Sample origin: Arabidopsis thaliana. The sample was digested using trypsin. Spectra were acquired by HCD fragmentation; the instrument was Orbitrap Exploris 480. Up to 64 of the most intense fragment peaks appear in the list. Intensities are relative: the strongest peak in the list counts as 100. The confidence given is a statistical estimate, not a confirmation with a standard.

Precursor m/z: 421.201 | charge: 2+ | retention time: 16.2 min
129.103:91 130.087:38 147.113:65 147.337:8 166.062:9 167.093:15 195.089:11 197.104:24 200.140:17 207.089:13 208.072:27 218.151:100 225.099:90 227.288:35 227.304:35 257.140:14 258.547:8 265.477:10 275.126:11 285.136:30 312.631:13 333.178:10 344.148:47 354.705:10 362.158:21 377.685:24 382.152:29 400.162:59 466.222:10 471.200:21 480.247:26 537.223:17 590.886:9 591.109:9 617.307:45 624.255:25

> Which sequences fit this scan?
SHHFDAK
Assignment confidence: firm, 99%
Not ruled out: none

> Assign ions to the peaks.
218.151 (y2) | 129.103 (y1-H2O) | 225.099 (b2) | 147.113 (y1) | 400.162 (int HFD) | 344.148 (b3-H2O) | 617.307 (y5) | 130.087 (y1-NH3) | 285.136 (int HF) | 480.247 (y4) | 624.255 (b5) | 197.104 (a2) | 377.685 (y6²⁺) | 362.158 (b3) | 471.200 (int HFDA) | 537.223 (int HHFD) | 200.140 (y2-H2O) | 257.140 (int HF-CO) | 207.089 (b2-H2O) | 312.631 (b5²⁺) | 275.126 (int HH) | 333.178 (y3)

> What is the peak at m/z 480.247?
m/z 480.247 is y4: the last 4 residues (FDAK), charge 1+.